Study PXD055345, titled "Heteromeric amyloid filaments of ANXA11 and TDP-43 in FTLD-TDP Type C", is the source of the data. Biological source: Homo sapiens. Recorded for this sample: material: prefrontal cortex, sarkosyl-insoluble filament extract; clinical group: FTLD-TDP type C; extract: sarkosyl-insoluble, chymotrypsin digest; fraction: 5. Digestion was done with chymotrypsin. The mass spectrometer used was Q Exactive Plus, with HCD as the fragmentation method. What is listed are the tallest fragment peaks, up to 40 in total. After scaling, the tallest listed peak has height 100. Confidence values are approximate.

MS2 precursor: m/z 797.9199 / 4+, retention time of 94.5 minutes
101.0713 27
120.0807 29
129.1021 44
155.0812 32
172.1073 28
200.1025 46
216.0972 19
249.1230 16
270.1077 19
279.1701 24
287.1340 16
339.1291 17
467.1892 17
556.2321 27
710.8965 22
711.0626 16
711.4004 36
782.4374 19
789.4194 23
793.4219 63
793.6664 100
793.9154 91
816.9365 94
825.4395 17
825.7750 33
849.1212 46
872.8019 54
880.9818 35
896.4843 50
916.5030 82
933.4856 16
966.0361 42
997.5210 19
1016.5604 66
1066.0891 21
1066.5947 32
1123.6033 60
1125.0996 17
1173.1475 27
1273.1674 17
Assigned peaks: 710.8965 y12++, 816.9365 y14++ +PD, 880.9818 y15++ +K, 916.5030 y16++ +A, 966.0361 y17++ +V, 1016.5604 y18++ +T, 1066.0891 y19++ +V, 711.0626 y19+++, 1123.6033 y20++ +D, 1173.1475 y21++ +V, 782.4374 y21+++, 825.4395 y22+++ +E, 1273.1674 y23++ +A, 849.1212 y23+++, 872.8019 y24+++ +A, 896.4843 y25+++ +A, 200.1025 b2 +QA, 287.1340 b3 +S, 270.1077 b3-NH3, 556.2321 b6-NH3, 101.0713 a1, 172.1073 a2, 793.4219 precursor-H2O++++, 793.6664 precursor-NH3++++, 216.0972 int. SQ, 711.4004 y19+++ iso1, 793.9154 precursor-NH3++++ iso1, 825.7750 y22+++ iso1, 1066.5947 y19++ iso1
Candidates, best first:
  QASSQAAAEVDVTVAKPDLTSALREIRAQY [99%]
Modified residues: none
Bond coverage: 15 of 29
Source protein: Alpha-internexin (INA, Q16352)
Species: Homo sapiens
Neutral mass: 3187.650 Da
Residues whose order the peaks leave open: Q1-A2, S4-Q5, P17-D18, L19-Y30